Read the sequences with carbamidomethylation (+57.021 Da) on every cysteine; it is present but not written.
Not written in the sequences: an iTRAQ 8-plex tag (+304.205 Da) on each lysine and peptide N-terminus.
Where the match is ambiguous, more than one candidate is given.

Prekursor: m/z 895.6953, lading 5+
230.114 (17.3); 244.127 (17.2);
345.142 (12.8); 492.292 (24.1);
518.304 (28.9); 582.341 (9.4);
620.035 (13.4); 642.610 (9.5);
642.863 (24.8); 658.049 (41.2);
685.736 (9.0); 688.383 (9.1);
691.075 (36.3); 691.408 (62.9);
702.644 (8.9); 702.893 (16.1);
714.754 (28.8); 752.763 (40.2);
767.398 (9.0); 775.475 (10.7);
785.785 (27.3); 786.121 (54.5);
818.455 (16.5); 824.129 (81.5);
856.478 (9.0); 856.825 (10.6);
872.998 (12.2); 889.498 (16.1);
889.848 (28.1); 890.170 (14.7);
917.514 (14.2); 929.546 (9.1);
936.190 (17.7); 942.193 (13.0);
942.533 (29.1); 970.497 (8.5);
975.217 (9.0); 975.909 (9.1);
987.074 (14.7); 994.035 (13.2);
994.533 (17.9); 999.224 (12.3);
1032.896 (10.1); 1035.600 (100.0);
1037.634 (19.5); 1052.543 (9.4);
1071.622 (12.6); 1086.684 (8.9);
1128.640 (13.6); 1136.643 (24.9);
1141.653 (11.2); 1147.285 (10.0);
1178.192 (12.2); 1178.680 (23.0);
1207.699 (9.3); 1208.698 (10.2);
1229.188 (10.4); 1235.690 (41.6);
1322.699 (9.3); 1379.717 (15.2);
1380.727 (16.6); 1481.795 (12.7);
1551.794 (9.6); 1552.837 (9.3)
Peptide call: LIASKDHGSVQINVANVDPVTGVATGDATPYALVGFLR
Match confidence: 0.99
Lower-ranked matches: n/a
Chemical formula: C186[13C]14H325N53[15N]2O60; Monoisotopic mass: 4473.4481 Da; Matched intensity: 71%; Cleavages seen: 18 of 37; Source protein: 40S ribosomal protein S21 (PTTT1_LOCUS33654, A0A8J9SAC0); Position in protein: 23-60; Residues the ladder does not order: L1-Q11, T21-G22, A24-T25, D27-A28, P30-Y31, A32-V34, G35-R38
Fragment ions: ATG internal 230.114, GSV internal 244.127, y4 492.292, y9++ 518.304, b11+++ 582.341, b12+++ 620.035, b13+++ 658.049, b14+++ 691.075, b14+++ M+1 691.408, b15+++ 714.754, b16+++ 752.763, y15-H2O++ 767.398, y7 775.475, b17+++ 785.785, b17+++ M+1 786.121, b18+++ 824.129, b19+++ 856.478, b11++ 872.998, b20+++ 889.498, b12++ 929.546, b22+++ 942.193, b22+++ M+1 942.533, b23+++ 975.217, y20-H2O++ 994.035, y20-NH3++ 994.533, y9 1035.600, b15++ 1071.622, b16++ 1128.640, y10 1136.643, b29+++ 1147.285, b17++ 1178.192, b18++ 1235.690, y12 1322.699, y13 1379.717, y13 M+1 1380.727, y15 1551.794

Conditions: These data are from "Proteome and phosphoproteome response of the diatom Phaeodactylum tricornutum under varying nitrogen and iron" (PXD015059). Sample: Phaeodactylum tricornutum. The sample: material: cells. The proteins had been digested by trypsin. What were the spectra measured on? LTQ Orbitrap Velos.